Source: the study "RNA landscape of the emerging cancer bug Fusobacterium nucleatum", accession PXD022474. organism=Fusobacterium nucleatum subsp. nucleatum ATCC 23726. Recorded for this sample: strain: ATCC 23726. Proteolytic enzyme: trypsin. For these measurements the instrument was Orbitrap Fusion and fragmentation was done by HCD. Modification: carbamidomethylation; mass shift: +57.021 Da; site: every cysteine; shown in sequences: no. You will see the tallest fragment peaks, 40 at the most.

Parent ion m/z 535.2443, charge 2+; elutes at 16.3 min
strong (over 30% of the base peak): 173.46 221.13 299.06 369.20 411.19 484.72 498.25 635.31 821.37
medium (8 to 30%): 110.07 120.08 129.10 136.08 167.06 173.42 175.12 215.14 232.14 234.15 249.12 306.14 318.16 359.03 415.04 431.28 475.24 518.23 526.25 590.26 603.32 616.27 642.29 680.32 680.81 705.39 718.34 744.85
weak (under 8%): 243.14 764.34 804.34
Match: TFGEHEHGR
Confidence in the match: confident, 99%
Runners-up: -
PTMs: none | Error: +0.3 ppm | Bond coverage: 8 of 8 | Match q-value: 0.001 | Protein match: Outer membrane protein transport protein, Ompp1/FadL/TodX family (HMPREF0397_0080, D5RA45) | Position in protein: 368-376 | Organism: Fusobacterium nucleatum | Measured neutral mass: 1068.474 Da | Order not fixed by the main ion series: none
Marked peaks:
ion	m/z
imm(H)	110.07
imm(F)	120.08
y1	175.12
a2	221.13
y2	232.14
b2	249.12
y5^2	318.16
y3	369.20
y7^2	411.19
y8^2	484.72
y4	498.25
precursor-18^2	526.25
y5	635.31
y6	764.34
y7-17	804.34
y7	821.37